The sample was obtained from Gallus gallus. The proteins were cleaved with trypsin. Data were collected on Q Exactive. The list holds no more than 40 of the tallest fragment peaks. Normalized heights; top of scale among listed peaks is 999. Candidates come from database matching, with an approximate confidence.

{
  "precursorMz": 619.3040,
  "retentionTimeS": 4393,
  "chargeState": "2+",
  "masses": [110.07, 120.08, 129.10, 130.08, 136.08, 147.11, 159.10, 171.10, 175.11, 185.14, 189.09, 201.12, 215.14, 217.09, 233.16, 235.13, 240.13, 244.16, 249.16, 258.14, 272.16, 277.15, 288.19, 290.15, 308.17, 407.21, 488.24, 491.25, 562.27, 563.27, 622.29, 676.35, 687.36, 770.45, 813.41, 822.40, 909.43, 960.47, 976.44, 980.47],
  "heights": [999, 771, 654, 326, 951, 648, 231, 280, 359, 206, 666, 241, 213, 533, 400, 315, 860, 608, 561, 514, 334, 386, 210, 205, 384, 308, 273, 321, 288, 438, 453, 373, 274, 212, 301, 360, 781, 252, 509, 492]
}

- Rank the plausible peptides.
    GSLASSIMSGEAK (fairly high)

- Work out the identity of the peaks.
  * 130.08 = y1-NH3
* 147.11 = y1
* 240.13 = b3-H2O
* 258.14 = b3
* 491.25 = y5
* 622.29 = y6
* 822.40 = y8
* 909.43 = y9
* 980.47 = y10

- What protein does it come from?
  Interferon alpha inducible protein 6 (ISG12(2), Q6IEC5), residues 19 to 31.

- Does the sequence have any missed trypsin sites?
  Missed sites: 0.

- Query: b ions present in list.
  b3.

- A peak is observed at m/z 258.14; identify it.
  mz=258.14; ion=b3; description=the first 3 residues (GSL), charge 1+